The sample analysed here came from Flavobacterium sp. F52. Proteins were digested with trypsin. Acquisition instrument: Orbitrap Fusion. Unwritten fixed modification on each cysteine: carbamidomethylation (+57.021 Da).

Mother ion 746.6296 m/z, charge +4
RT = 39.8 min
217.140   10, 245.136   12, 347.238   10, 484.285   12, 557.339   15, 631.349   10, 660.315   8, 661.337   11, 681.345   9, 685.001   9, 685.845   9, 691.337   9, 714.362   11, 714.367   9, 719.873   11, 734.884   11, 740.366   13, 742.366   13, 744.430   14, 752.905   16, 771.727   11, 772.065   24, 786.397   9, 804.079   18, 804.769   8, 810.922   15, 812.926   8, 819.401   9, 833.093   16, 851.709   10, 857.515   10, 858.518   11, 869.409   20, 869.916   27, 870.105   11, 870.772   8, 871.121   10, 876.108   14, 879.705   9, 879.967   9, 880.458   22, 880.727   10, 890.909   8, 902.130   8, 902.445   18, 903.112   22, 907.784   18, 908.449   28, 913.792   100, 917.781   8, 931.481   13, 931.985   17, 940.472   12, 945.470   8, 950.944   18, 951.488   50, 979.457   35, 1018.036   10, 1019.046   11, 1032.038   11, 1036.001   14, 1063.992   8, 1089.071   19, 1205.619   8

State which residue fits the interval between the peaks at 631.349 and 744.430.
The peaks are 113.081 apart, matching leucine or isoleucine (L/I) with residue mass 113.084.

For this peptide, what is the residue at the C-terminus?
That is lysine (K).

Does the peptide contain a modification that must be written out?
No modifications to list.

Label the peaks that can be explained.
[(484.285, "y(4)"), (631.349, "y(5) +F"), (744.430, "y(6) +L"), (857.515, "y(7) +I"), (557.339, "y(9)^2 +KQ"), (752.905, "y(12)^2 +EFD"), (931.481, "y(15)^2 +EID"), (771.727, "y(19)^3"), (1205.619, "y(20)^2 +P"), (804.079, "y(20)^3"), (833.093, "y(21)^3 +S"), (913.792, "y(23)^3 +NQ"), (951.488, "y(24)^3 +L"), (1063.992, "b(18)^2"), (217.140, "a(2)"), (742.366, "precursor-NH3^4"), (772.065, "y(19)^3 isotope"), (931.985, "y(15)^2 isotope")]

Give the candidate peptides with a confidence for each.
MLNQSPHNSIEIDEFDKQILFHLSK, probability 0.99